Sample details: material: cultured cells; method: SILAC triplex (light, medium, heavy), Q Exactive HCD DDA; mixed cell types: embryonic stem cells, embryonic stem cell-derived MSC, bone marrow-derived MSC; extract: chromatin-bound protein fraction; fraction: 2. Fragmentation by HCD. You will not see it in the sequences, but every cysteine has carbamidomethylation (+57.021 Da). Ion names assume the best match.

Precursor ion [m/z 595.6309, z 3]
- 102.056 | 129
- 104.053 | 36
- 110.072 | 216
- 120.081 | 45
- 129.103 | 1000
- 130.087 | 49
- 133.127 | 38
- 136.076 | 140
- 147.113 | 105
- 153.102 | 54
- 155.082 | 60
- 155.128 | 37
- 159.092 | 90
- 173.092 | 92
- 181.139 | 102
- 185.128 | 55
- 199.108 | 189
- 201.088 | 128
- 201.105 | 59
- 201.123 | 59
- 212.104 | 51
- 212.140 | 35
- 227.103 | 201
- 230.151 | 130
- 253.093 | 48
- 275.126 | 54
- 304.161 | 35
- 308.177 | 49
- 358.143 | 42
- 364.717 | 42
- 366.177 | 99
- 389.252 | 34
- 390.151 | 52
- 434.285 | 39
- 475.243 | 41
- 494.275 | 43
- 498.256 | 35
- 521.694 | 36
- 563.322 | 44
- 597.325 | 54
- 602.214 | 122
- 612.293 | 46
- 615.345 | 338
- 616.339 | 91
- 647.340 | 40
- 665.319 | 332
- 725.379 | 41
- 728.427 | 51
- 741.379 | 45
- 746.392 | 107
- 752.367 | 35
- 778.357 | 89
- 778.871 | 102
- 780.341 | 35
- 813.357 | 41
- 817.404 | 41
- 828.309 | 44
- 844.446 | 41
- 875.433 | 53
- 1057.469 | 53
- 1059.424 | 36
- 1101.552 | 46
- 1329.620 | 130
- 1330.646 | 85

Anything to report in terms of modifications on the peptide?
No, none.

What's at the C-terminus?
Lysine, K.

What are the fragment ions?
y1-18	129.10
y5	615.35
y11^2	665.32
b2	230.15
y11	1329.62
E immonium	102.06
internal-PMEED	602.21
y1	147.11
y13^2	778.36
y5-18	597.33
b9	1057.47
y6	728.43
y5^2	308.18
y1-17	130.09
y9	1101.55
internal-EPM	358.14
y6^2	364.72
M immonium	104.05
b2-18	212.14
y3	389.25

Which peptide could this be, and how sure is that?
TKPEPMEEDLPENKK
Confidence: 99%
Next best: none in contention

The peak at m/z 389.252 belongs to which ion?
The peak at m/z 389.252 is y3: the last 3 residues (NKK), charge 1+.

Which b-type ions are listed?
b2 and b9.